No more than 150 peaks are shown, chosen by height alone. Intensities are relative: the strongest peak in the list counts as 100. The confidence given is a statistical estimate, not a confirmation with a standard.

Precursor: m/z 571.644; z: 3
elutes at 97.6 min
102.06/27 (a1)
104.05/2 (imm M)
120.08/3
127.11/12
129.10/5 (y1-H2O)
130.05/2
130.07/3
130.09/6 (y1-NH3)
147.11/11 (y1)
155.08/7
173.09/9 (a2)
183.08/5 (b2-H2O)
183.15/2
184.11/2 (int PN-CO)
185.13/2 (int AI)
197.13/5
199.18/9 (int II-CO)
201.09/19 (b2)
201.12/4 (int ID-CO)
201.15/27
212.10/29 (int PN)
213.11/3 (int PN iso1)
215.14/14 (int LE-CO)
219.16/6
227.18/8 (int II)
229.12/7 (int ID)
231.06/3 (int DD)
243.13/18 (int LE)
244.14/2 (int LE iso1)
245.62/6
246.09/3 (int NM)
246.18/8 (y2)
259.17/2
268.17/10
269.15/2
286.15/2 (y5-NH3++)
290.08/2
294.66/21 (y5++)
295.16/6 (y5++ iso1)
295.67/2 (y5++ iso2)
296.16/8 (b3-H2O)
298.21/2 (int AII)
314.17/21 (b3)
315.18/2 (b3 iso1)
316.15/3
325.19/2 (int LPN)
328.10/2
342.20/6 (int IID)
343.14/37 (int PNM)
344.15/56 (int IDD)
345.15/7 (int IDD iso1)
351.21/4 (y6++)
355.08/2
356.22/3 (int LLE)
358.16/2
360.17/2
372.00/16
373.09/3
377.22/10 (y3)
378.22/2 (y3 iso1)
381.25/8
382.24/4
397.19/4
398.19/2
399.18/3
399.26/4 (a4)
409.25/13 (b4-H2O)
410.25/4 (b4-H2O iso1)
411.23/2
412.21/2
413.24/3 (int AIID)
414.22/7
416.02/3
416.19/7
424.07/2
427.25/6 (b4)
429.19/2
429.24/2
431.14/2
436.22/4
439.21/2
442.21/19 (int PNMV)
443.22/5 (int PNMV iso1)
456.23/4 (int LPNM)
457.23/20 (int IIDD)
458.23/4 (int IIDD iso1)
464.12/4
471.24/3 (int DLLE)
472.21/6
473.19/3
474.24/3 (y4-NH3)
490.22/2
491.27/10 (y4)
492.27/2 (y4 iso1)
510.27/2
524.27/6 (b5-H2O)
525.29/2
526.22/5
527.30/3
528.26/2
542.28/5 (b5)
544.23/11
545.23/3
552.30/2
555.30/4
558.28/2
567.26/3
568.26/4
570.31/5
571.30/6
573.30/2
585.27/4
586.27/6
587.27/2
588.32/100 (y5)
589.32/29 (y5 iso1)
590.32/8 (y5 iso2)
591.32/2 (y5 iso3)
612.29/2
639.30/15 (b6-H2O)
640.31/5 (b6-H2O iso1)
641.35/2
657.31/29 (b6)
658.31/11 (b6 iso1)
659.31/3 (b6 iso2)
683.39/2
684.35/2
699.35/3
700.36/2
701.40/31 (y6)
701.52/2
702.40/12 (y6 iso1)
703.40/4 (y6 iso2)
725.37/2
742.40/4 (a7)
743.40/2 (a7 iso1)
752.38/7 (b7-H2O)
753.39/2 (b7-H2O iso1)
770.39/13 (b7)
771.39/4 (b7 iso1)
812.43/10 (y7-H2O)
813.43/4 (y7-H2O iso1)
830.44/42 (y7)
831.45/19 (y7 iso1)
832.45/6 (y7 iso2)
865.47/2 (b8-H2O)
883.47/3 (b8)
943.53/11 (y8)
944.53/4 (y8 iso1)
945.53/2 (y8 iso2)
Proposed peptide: EAIIDDLLELPNMVK, 99%
Monoisotopic mass: 1711.9066 Da; Explained intensity: 76%; Backbone bonds with an ion: 13 of 14; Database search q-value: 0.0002; Protein: glutamine--fructose-6-phosphate transaminase (isomerizing) (AXG93_1587s1310, A0A176WP27); Protein positions: 515-529; Precursor neutral mass: 1711.910 Da

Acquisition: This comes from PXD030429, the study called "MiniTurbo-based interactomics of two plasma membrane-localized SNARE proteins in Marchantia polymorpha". Species: Marchantia polymorpha. Digestion enzyme: trypsin. The instrument was Q Exactive, and the fragmentation method was HCD.